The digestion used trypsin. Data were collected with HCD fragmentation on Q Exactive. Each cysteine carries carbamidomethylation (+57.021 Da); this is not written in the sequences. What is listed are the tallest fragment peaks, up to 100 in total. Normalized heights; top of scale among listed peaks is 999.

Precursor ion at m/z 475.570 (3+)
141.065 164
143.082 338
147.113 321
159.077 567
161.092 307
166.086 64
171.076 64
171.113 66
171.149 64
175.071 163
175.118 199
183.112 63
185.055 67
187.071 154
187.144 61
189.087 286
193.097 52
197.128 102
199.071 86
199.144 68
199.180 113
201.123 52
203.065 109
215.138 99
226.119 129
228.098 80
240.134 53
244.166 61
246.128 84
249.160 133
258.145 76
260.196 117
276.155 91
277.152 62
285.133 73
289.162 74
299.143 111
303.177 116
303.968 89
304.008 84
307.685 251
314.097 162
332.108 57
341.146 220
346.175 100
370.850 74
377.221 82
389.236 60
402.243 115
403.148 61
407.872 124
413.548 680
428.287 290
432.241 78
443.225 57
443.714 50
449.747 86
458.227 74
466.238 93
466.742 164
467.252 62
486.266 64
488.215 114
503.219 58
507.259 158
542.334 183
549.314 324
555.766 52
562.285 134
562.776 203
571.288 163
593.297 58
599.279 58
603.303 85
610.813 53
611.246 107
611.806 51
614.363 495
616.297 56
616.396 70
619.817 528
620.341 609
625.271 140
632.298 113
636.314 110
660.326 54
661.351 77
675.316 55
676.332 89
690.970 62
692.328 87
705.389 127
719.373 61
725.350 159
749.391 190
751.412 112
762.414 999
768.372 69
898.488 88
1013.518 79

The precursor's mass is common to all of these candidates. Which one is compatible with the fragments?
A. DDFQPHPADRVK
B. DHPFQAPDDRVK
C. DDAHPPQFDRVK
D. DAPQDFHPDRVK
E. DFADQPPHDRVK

Option D: DAPQDFHPDRVK. Series b and y, matched ions: 1 for A, 2 for B, 1 for C, 11 for D and 2 for E.

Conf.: very strong
What each peak is: 147.113 (y1+) | 614.363 (y5+) | 307.685 (y5++) | 751.412 (y6+) | 898.488 (y7+) | 449.747 (y7++) | 1013.518 (y8+) | 507.259 (y8++) | 571.288 (y9++) | 619.817 (y10++) | 413.548 (y10+++) | 187.071 (b2+) | 562.285 (y9-H2O++) | 562.776 (y9-NH3++) | 610.813 (y10-H2O++) | 159.077 (a2+) | 341.146 (internal-PQD) | 488.215 (internal-PQDF) | 625.271 (internal-PQDFH)